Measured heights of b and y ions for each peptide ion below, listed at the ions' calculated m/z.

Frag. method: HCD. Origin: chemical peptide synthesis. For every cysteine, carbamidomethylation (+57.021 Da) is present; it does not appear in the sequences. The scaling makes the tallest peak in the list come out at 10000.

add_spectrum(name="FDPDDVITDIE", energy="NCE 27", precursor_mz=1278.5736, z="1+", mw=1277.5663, x=[689.278, 802.362, 903.409, 1016.478, 1018.436, 1131.505, 1131.520], intensity=[10000, 6172, 2152, 2012, 2281, 1661, 1661], ann=["b6", "b7", "b8", "y9", "b9", "y10", "b10"])

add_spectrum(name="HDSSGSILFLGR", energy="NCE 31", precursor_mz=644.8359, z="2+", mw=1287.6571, x=[175.119, 232.140, 253.093, 340.125, 345.224, 427.157, 484.179, 492.293, 571.211, 605.377, 684.295, 718.461, 797.379, 805.493, 862.515, 944.447, 949.547, 1036.579, 1057.531, 1114.553, 1151.605], intensity=[2839, 1230, 5059, 1010, 644, 222, 213, 1118, 266, 1309, 231, 667, 396, 554, 1426, 351, 2170, 6616, 262, 169, 10000], ann=["y1", "y2", "b2", "b3", "y3", "b4", "b5", "y4", "b6", "y5", "b7", "y6", "b8", "y7", "y8", "b9", "y9", "y10", "b10", "b11", "y11"])

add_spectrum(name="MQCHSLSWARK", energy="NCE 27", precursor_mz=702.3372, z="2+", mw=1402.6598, x=[147.113, 260.106, 303.214, 374.251, 420.137, 492.772, 557.196, 560.330, 572.788, 629.284, 636.817, 644.228, 647.362, 757.312, 760.446, 844.344, 847.478, 984.537, 1101.460, 1144.568], intensity=[701, 4634, 779, 1028, 3018, 1128, 1888, 1748, 10000, 3162, 2644, 1956, 4004, 1633, 2668, 636, 7153, 4690, 831, 5684], ann=["y1", "b2", "y2", "y3", "b3", "y8^2+", "b4", "y4", "y9^2+", "b10^2+", "y10^2+", "b5", "y5", "b6", "y6", "b7", "y7", "y8", "b9", "y9"])

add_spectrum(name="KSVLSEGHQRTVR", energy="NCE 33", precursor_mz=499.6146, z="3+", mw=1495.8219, x=[175.119, 216.134, 274.187, 315.203, 398.730, 427.241, 491.762, 535.279, 591.821, 641.355, 684.871], intensity=[1221, 293, 117, 82, 138, 1227, 327, 2360, 3435, 3643, 10000], ann=["y1", "b2", "y2", "b3", "y6^2+", "y7^2+", "y8^2+", "y9^2+", "y10^2+", "y11^2+", "y12^2+"])

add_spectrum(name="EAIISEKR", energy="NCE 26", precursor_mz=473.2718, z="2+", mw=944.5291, x=[175.119, 201.087, 260.148, 303.214, 314.171, 316.690, 373.232, 408.751, 427.255, 432.257, 519.289, 632.373, 643.330, 745.457, 816.494], intensity=[960, 3577, 184, 1031, 2325, 2051, 3281, 1423, 164, 1031, 10000, 7871, 132, 2334, 169], ann=["y1", "b2", "y4^2+", "y2", "b3", "y5^2+", "y6^2+", "y7^2+", "b4", "y3", "y4", "y5", "b6", "y6", "y7"])

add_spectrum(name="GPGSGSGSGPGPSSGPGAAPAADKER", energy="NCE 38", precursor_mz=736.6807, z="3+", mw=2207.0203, x=[155.081, 175.119, 212.103, 299.135, 304.162, 309.664, 345.182, 356.156, 393.709, 429.227, 432.257, 443.188, 500.210, 541.783, 547.283, 570.294, 587.242, 618.321, 644.263, 689.358, 705.852, 741.316, 782.889, 786.410, 798.338, 857.448, 883.427, 928.485, 982.422, 985.506, 1069.454, 1082.559, 1126.476, 1139.580, 1226.612, 1313.644], intensity=[1847, 1519, 942, 892, 298, 145, 182, 374, 2323, 344, 2981, 388, 212, 475, 707, 181, 274, 1219, 268, 1525, 200, 297, 428, 10000, 342, 2517, 134, 775, 424, 1345, 210, 1863, 363, 1166, 610, 148], ann=["b2", "y1", "b3", "b4", "y2", "y5^2+", "y6^2+", "b5", "y7^2+", "y8^2+", "y3", "b6", "b7", "y11^2+", "y4", "y12^2+", "b8", "y5", "b9", "y6", "y15^2+", "b10", "y17^2+", "y7", "b11", "y8", "y20^2+", "y9", "b13", "y10", "b14", "y11", "b15", "y12", "y13", "y14"])

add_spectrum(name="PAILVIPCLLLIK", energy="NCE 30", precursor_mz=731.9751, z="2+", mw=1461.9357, x=[147.113, 169.097, 282.181, 395.265, 494.334, 856.532, 969.617, 1068.685, 1181.769], intensity=[990, 10000, 7964, 4841, 3337, 8477, 6309, 3142, 3403], ann=["y1", "b2", "b3", "b4", "b5", "y7", "y8", "y9", "y10"])

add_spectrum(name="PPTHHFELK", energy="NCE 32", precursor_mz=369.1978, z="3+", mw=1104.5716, x=[147.113, 260.197, 285.643, 296.160, 337.187, 359.177, 389.239, 405.716, 423.698, 433.219, 456.240, 504.767, 536.308, 570.278, 673.367, 810.426, 911.473], intensity=[10000, 8618, 2043, 1113, 3035, 1318, 1227, 4204, 1876, 4009, 3696, 3303, 4663, 2418, 6362, 3628, 1776], ann=["y1", "y2", "b5^2+", "b3", "y5^2+", "b6^2+", "y3", "y6^2+", "b7^2+", "b4", "y7^2+", "y8^2+", "y4", "b5", "y5", "y6", "y7"])

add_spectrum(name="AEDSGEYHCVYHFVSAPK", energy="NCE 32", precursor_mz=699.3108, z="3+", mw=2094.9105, x=[147.113, 201.087, 244.166, 315.203, 316.114, 393.219, 402.235, 501.303, 604.300, 648.372, 672.830, 724.780, 754.361, 785.430, 798.315, 847.393, 890.909, 948.423, 1012.944, 1047.562, 1207.593, 1344.652], intensity=[3577, 10000, 9917, 1899, 2440, 1342, 3027, 1420, 1539, 3232, 3325, 1768, 2683, 1814, 749, 3252, 3848, 9541, 1193, 897, 2478, 1198], ann=["y1", "b2", "y2", "y3", "b3", "y7^2+", "y4", "y5", "y10^2+", "y6", "y11^2+", "b12^2+", "y12^2+", "y7", "b13^2+", "y14^2+", "y15^2+", "y16^2+", "y17^2+", "y9", "y10", "y11"])

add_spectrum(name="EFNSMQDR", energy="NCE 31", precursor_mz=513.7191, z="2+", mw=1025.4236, x=[175.119, 275.126, 277.118, 290.146, 318.642, 375.664, 391.161, 418.204, 478.193, 549.245, 636.277, 750.320, 897.388], intensity=[2949, 149, 1135, 2925, 191, 124, 203, 6997, 117, 5708, 8037, 10000, 479], ann=["y1", "y4^2+", "b2", "y2", "y5^2+", "y6^2+", "b3", "y3", "b4", "y4", "y5", "y6", "y7"])

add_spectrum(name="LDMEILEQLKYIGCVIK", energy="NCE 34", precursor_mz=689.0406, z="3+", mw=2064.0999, x=[147.113, 229.118, 260.197, 359.265, 360.159, 489.201, 490.784, 519.296, 576.317, 602.285, 611.355, 675.876, 689.401, 732.418, 788.960, 852.465, 853.482, 919.002, 976.515, 980.560, 1093.644, 1221.702, 1350.745, 1376.713, 1463.829], intensity=[4187, 10000, 3782, 1102, 1624, 4092, 295, 875, 5391, 684, 976, 2861, 6636, 6030, 6504, 6797, 7319, 4675, 3496, 6069, 3042, 2305, 2517, 527, 1379], ann=["y1", "b2", "y2", "y3", "b3", "b4", "y8^2+", "y4", "y5", "b5", "y10^2+", "y11^2+", "y6", "y12^2+", "y13^2+", "y7", "y14^2+", "y15^2+", "y16^2+", "y8", "y9", "y10", "y11", "b11", "y12"])